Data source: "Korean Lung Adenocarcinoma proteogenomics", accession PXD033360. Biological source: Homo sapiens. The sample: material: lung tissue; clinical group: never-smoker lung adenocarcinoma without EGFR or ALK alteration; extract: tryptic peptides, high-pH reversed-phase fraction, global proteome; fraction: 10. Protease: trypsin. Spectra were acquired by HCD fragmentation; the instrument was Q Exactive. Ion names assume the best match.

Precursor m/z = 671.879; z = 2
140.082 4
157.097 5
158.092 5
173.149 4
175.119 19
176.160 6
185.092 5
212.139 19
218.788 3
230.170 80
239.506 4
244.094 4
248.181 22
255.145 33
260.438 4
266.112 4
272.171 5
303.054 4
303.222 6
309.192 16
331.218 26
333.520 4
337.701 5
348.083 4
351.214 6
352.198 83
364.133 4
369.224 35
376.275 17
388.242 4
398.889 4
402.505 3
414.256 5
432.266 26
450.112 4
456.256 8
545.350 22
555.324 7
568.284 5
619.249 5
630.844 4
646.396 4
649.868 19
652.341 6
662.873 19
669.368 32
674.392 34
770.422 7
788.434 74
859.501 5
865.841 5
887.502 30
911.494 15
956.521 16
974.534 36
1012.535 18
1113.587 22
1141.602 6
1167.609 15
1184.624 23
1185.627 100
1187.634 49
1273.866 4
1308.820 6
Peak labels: 157.097 [int. SP-CO], 158.092 [y1-NH3], 175.119 [y1], 185.092 [int. SP], 230.170 [whole tag], 244.094 [int. EN], 255.145 [y2-NH3], 272.171 [y2], 303.222 [a1], 331.218 [b1], 351.214 [y3-H2O], 352.198 [y3-NH3], 369.224 [y3], 414.256 [b2-H2O], 432.266 [b2], 456.256 [y4], 545.350 [b3], 555.324 [y5], 646.396 [a4], 652.341 [y6-NH3], 662.873 [precursor-H2O++], 669.368 [y6], 674.392 [b4], 770.422 [b5-H2O], 788.434 [b5], 887.502 [b6], 911.494 [y8], 956.521 [b7-H2O], 974.534 [b7], 1012.535 [y9]
Peptide call: [TMT6plex]-TTLENVSPPR (0.99)
Formula: C55[13C]4H100N15[15N]O19; Taxon: Homo sapiens; Stretches of unproven order: none